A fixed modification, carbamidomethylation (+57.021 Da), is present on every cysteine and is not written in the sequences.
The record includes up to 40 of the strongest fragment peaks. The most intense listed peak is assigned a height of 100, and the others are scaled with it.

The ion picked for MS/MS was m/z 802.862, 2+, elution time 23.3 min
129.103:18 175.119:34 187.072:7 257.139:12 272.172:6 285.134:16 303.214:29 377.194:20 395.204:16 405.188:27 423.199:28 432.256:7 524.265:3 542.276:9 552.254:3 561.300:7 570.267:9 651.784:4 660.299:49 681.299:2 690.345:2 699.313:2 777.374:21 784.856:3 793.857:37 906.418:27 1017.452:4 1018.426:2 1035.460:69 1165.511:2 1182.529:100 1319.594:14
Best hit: EGVHFEESEEEKR
Reliability: 99%
Competing matches: none found
Chemical formula: C67H101N19O27; Monoisotopic mass: 1603.7114 Da; Explained intensity: 91%; Bond coverage: 11 of 12; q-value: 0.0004; Protein's organism: Leishmania mexicana
Fragment annotation: 1182.529 -> y9, 1035.460 -> y8, 660.299 -> y10^2, 793.857 -> prec-18^2, 175.119 -> y1, 303.214 -> y2, 423.199 -> b4, 906.418 -> y7, 405.188 -> b4-18, 777.374 -> y6, 285.134 -> internal HF, 395.204 -> a4, 1319.594 -> y10, 257.139 -> internal HF-28, 570.267 -> b5, 542.276 -> a5, 187.072 -> b2, 432.256 -> y3, 561.300 -> y4, 651.784 -> y10-17^2, 1017.452 -> y8-18, 552.254 -> b5-18, 681.299 -> b6-18, 690.345 -> y5, 1165.511 -> y9-17, 699.313 -> b6, 1018.426 -> y8-17

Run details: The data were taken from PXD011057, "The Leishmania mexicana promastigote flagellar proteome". Species sampled: Leishmania mexicana MHOM/GT/2001/U1103. Sample conditions: run type: fraction series; time: promastigote stage; material: deflagellated cell bodies; extract: detergent-soluble (1% octylglucoside supernatant); fraction: gel slice 3. Protein digestion was performed with trypsin. Instrument for these spectra: Q Exactive.